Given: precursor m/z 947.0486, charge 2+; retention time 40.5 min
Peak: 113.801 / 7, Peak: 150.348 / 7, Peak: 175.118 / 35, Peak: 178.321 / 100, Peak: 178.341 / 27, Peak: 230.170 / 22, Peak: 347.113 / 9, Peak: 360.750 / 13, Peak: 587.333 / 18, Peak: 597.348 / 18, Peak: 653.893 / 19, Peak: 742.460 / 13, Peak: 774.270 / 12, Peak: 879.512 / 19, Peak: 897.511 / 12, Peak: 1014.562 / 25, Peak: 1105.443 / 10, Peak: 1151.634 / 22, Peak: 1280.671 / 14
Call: VGK(+229.16)VEHGSVALPAIMR
Conf.: high, 90%
Chemical formula: C81[13C]4H146N23[15N]O22S; Precursor error: -2.2 ppm; Bonds covered: 7 of 15; Source protein: Talin-1 (TLN1, Q9Y490)
Peaks accounted for: {"y1": 175.118, "y5": 587.333, "y10": 1014.562, "y11": 1151.634, "y12": 1280.671, "y15^2": 897.511, "b5": 742.460, "b6": 879.512, "b10^2": 597.348, "b11^2": 653.893, "whole tag": 230.170}

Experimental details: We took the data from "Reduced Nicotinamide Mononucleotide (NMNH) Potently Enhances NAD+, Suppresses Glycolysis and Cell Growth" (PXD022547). organism=Homo sapiens. Conditions of this sample: material: cultured cells. The enzyme used for digestion was trypsin. Acquired on Orbitrap Fusion Lumos with HCD.